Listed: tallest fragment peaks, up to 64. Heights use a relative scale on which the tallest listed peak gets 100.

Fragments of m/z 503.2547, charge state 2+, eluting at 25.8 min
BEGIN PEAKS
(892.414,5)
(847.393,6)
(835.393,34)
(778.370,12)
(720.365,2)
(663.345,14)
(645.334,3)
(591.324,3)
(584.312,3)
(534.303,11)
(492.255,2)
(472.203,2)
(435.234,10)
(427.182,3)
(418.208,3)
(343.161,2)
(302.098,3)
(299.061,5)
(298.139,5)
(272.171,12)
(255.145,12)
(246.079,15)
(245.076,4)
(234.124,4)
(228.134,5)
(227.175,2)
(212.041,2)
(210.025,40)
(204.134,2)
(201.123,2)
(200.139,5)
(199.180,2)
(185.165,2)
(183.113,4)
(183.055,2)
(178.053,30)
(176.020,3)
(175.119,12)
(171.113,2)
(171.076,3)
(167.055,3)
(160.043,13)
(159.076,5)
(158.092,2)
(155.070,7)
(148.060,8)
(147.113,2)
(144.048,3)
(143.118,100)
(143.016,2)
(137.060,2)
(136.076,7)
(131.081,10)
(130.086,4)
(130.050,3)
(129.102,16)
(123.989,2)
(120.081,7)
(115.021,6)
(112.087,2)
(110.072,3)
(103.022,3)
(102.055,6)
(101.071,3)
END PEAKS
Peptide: [Carbamidomethyl]-LGDEVYPR
Assignment confidence: likely, 70%
Close rivals: another sequence or form - long shot, 30%
Neutral mass: 1004.495 Da
Fragment assignments:
BEGIN PEAKS
(892.414,5) [?]
(847.393,6) [?]
(835.393,34) [y7]
(778.370,12) [y6]
(720.365,2) [?]
(663.345,14) [y5]
(645.334,3) [y5-H2O]
(591.324,3) [?]
(584.312,3) [?]
(534.303,11) [y4]
(492.255,2) [?]
(472.203,2) [b4]
(435.234,10) [y3]
(427.182,3) [?]
(418.208,3) [?]
(343.161,2) [b3]
(302.098,3) [int(GDE)]
(299.061,5) [?]
(298.139,5) [?]
(272.171,12) [y2]
(255.145,12) [y2-NH3]
(246.079,15) [?]
(245.076,4) [int(DE)]
(234.124,4) [?]
(228.134,5) [b2]
(227.175,2) [?]
(212.041,2) [?]
(210.025,40) [?]
(204.134,2) [?]
(201.123,2) [?]
(200.139,5) [a2]
(199.180,2) [?]
(185.165,2) [?]
(183.113,4) [?]
(183.055,2) [?]
(178.053,30) [?]
(176.020,3) [?]
(175.119,12) [y1]
(171.113,2) [b1]
(171.076,3) [?]
(167.055,3) [?]
(160.043,13) [?]
(159.076,5) [?]
(158.092,2) [y1-NH3]
(155.070,7) [?]
(148.060,8) [?]
(147.113,2) [?]
(144.048,3) [?]
(143.118,100) [a1]
(143.016,2) [?]
(137.060,2) [?]
(136.076,7) [imm(Y)]
(131.081,10) [?]
(130.086,4) [?]
(130.050,3) [?]
(129.102,16) [?]
(123.989,2) [?]
(120.081,7) [?]
(115.021,6) [?]
(112.087,2) [imm(R-NH3)]
(110.072,3) [?]
(103.022,3) [?]
(102.055,6) [imm(E)]
(101.071,3) [?]
END PEAKS

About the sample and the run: The sample was taken from Macrostomum lignano. Proteins were subjected to digestion with trypsin. Spectra were recorded on Q Exactive using HCD fragmentation.